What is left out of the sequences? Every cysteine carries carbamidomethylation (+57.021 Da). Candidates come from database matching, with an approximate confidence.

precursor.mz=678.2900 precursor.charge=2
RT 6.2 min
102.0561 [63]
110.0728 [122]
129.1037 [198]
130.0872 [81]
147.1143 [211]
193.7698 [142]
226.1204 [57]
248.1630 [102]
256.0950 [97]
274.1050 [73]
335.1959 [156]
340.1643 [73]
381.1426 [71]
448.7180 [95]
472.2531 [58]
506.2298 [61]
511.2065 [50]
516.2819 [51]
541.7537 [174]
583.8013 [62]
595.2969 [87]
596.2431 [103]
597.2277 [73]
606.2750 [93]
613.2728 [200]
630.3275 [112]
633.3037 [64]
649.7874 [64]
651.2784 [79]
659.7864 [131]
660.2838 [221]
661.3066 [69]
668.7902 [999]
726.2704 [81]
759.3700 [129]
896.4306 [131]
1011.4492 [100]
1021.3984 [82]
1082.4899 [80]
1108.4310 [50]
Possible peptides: {"GSEADHEGTHSTK": "90%"}
Precursor error: -7.0 ppm
Bond coverage: 11 of 12
Protein: Fibrinogen alpha chain (FGA, P02671)
Residues: 608-620
Taxon: Homo sapiens
Precursor neutral mass: 1354.565 Da
Order not shown by the fragments: G8-T9
Ions assigned:
- 147.1143: y1+
- 129.1037: y1-H2O+
- 541.7537: y10++
- 335.1959: y3+
- 896.4306: y8+
- 759.3700: y7+
- 110.0728: H immonium
- 630.3275: y6+
- 596.2431: b12-H2O++
- 248.1630: y2+
- 1011.4492: y9+
- 256.0950: b3-H2O+
- 448.7180: y8++
- 606.2750: y11++
- 1021.3984: b10+
- 130.0872: y1-NH3+
- 726.2704: b7+
- 1082.4899: y10+
- 597.2277: b6+
- 274.1050: b3+
- 649.7874: y12++
- 102.0561: E immonium
- 506.2298: y9++
- 472.2531: y4+
- 511.2065: b10++
- 1108.4310: b11+

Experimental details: Source organism: Homo sapiens. Sample details: material: blood plasma; clinical group: obesity; extract: undepleted plasma digest. The experiment used HCD for fragmentation.